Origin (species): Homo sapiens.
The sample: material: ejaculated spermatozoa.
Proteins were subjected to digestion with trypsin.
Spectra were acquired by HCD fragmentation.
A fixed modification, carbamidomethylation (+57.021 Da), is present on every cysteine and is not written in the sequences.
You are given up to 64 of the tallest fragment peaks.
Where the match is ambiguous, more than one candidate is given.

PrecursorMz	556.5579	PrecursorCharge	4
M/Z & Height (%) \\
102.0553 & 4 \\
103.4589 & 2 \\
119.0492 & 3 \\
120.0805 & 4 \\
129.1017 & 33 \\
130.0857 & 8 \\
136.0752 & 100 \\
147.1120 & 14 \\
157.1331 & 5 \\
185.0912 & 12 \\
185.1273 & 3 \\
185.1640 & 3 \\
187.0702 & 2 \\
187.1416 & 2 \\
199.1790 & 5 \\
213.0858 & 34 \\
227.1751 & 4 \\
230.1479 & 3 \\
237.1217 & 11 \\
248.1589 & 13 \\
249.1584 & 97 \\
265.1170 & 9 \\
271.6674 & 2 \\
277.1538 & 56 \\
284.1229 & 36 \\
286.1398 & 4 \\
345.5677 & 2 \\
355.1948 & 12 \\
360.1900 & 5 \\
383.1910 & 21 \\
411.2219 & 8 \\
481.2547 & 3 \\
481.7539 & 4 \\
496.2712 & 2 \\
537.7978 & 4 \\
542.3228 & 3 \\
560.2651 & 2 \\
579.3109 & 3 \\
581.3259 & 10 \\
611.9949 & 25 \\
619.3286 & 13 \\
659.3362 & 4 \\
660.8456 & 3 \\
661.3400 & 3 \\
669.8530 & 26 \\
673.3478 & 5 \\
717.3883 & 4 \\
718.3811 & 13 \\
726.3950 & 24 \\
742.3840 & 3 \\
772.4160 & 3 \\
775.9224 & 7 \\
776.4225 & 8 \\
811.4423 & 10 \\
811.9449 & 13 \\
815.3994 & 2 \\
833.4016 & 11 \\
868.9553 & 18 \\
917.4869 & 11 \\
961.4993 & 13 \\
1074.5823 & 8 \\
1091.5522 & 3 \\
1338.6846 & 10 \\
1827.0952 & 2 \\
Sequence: YLIPDAVITYIKDHGLYTK
Confidence in the match: 99%
Not ruled out: none found
Mods: none; Elemental formula: C106H163N23O29; Theoretical neutral mass: 2222.1987 Da; Bonds covered: 16 of 18; Protein match: Nicotinamide/nicotinic acid mononucleotide adenylyltransferase 3 (NMNAT3, Q96T66); Protein's organism: Homo sapiens; Precursor neutral mass: 2222.202 Da; Order not fixed by the main ion series: Y1-L2, G15-L16
Peak labels:
129.1017 → y1-H2O
130.0857 → y1-NH3
136.0752 → immonium Y
147.1120 → y1
185.0912 → internal PD-CO
187.0702 → internal DA
199.1790 → internal LI-CO
213.0858 → internal PD
227.1751 → internal LI
230.1479 → y2-H2O
237.1217 → internal TY-CO
248.1589 → y2
249.1584 → a2
265.1170 → internal TY
277.1538 → b2
284.1229 → internal PDA
286.1398 → internal DAV
383.1910 → internal PDAV
411.2219 → y3
481.2547 → y8 2+
481.7539 → y8 2+ 13C
496.2712 → internal PDAVI
537.7978 → y9 2+
581.3259 → y5
611.9949 → y16 3+
619.3286 → y10 2+
660.8456 → y11-H2O 2+
661.3400 → y11-NH3 2+
669.8530 → y11 2+
673.3478 → b6
717.3883 → y12-H2O 2+
718.3811 → y6
726.3950 → y12 2+
772.4160 → b7
775.9224 → y13 2+
776.4225 → y13 2+ 13C
811.4423 → y14 2+
811.9449 → y14 2+ 13C
815.3994 → y7-H2O
833.4016 → y7
868.9553 → y15 2+
917.4869 → y16 2+
961.4993 → y8
1074.5823 → y9
1338.6846 → y11